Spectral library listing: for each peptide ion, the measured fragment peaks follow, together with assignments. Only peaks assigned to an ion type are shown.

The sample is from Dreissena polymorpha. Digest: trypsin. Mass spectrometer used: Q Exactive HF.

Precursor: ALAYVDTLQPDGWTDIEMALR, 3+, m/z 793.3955
    175.119(291) <y1+>
    185.092(111) <int(PD-CO)>
    185.128(506) <b2+>
    187.144(91) <int(TL-CO)>
    199.071(33) <int(DT-H2O)>
    207.112(156) <int(AY-CO)>
    213.087(256) <int(PD)>
    215.139(85) <int(TL)>
    216.112(59) <int(GW-CO)>
    217.082(126) <int(DT)>
    235.107(132) <int(AY)>
    235.144(79) <int(YV-CO)>
    242.149(90) <int(LQ)>
    244.108(28) <int(GW)>
    256.165(451) <b3+>
    263.138(61) <int(YV)>
    270.109(283) <int(PDG)>
    288.202(99) <y2+>
    298.139(32) <int(VDT-H2O)>
    312.156(154) <int(DTL-H2O)>
    316.151(90) <int(VDT)>
    330.165(66) <int(DTL)>
    334.175(89) <int(AYV)>
    348.190(59) <int(LAY)>
    358.163(25) <int(DIE)>
    359.239(169) <y3+>
    378.165(77) <int(YVD)>
    391.235(151) <a4+>
    419.229(151) <b4+>
    449.204(53) <int(AYVD)>
    454.226(30) <int(LQPD)>
    456.187(68) <int(PDGW)>
    490.282(414) <y4+>
    518.295(76) <b5+>
    601.314(28) <y5-H2O+>
    619.323(439) <y5+>
    633.321(32) <b6+>
    702.333(109) <y12++>
    716.359(87) <b7-H2O+>
    732.409(588) <y6+>
    757.356(132) <y13-H2O++>
    829.438(64) <b8-H2O+>
    847.438(633) <y7+>
    930.472(30) <y8-H2O+>
    948.482(999) <y8+>
    1134.553(148) <y9+>
    1173.571(35) <y10-H2O+>
    1191.582(459) <y10+>
    1288.585(25) <y11-H2O+>
    1306.607(185) <y11+>
    1385.651(120) <y12-H2O+>
    1403.662(691) <y12+>
    1514.698(58) <b14-NH3+>
Probability correct: 99%